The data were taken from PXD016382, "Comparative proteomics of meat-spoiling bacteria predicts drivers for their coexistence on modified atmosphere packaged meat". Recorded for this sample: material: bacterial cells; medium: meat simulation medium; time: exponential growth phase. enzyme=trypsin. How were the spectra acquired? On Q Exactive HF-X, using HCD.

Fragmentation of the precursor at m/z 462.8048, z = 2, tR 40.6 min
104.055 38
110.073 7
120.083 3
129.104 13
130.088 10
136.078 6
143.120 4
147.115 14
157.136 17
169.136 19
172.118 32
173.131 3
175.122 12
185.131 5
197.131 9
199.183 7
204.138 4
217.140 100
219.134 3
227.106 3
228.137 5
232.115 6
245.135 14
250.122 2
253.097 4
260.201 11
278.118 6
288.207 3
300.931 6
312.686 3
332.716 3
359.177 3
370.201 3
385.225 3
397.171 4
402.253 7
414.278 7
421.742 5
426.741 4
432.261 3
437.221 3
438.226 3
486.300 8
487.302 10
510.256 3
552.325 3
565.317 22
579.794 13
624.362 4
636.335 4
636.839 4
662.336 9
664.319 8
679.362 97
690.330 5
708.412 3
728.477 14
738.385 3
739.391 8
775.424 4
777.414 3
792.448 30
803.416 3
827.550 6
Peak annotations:
* 129.104 = y1-H2O
* 130.088 = y1-NH3
* 147.115 = y1
* 169.136 = a2
* 197.131 = b2
* 260.201 = y2
* 414.278 = y7^2
* 552.325 = b5
* 728.477 = y6
* 827.550 = y7
Peptide: PVVQQIIK (very weak, 35%)
Neutral mass: 923.595 Da